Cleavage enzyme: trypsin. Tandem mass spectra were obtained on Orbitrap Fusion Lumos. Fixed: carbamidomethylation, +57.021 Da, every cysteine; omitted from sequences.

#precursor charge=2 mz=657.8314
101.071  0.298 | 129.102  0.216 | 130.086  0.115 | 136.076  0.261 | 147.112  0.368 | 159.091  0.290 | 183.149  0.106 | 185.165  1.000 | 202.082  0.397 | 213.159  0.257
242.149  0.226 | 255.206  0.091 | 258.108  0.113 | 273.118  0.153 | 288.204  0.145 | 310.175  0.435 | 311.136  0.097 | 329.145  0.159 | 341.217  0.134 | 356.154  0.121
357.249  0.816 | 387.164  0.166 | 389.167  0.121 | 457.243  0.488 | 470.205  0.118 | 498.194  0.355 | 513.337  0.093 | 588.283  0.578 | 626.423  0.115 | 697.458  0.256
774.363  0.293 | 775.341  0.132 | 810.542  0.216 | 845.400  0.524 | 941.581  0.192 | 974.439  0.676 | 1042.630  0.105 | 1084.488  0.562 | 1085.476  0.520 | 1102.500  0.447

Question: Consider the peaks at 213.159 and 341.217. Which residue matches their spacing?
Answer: Taking the difference yields 128.058, in agreement with glutamine (Q), residue mass 128.059.

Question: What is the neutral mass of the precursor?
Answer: Computed: 1313.648 Da. Method: (m/z − 1.00728) × 2.

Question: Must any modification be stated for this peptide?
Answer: None.

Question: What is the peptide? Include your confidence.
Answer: VLQEAWMFYK [near certain]

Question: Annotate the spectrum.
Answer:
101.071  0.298 [imm(Q)] | 129.102  0.216 [y1-H2O] | 130.086  0.115 [y1-NH3] | 136.076  0.261 [imm(Y)] | 147.112  0.368 [y1] | 159.091  0.290 [imm(W)] | 183.149  0.106 [unassigned] | 185.165  1.000 [a2] | 202.082  0.397 [unassigned] | 213.159  0.257 [b2]
242.149  0.226 [internal LQ] | 255.206  0.091 [unassigned] | 258.108  0.113 [internal QE] | 273.118  0.153 [unassigned] | 288.204  0.145 [unassigned] | 310.175  0.435 [y2] | 311.136  0.097 [internal FY] | 329.145  0.159 [internal QEA] | 341.217  0.134 [b3] | 356.154  0.121 [unassigned]
357.249  0.816 [unassigned] | 387.164  0.166 [internal EAW] | 389.167  0.121 [unassigned] | 457.243  0.488 [y3] | 470.205  0.118 [unassigned] | 498.194  0.355 [unassigned] | 513.337  0.093 [unassigned] | 588.283  0.578 [y4] | 626.423  0.115 [unassigned] | 697.458  0.256 [unassigned]
774.363  0.293 [y5] | 775.341  0.132 [unassigned] | 810.542  0.216 [unassigned] | 845.400  0.524 [y6] | 941.581  0.192 [unassigned] | 974.439  0.676 [y7] | 1042.630  0.105 [unassigned] | 1084.488  0.562 [y8-H2O] | 1085.476  0.520 [y8-NH3] | 1102.500  0.447 [y8]

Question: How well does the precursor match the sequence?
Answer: Referenced to the computed m/z of 657.8312, the error is +0.3 ppm.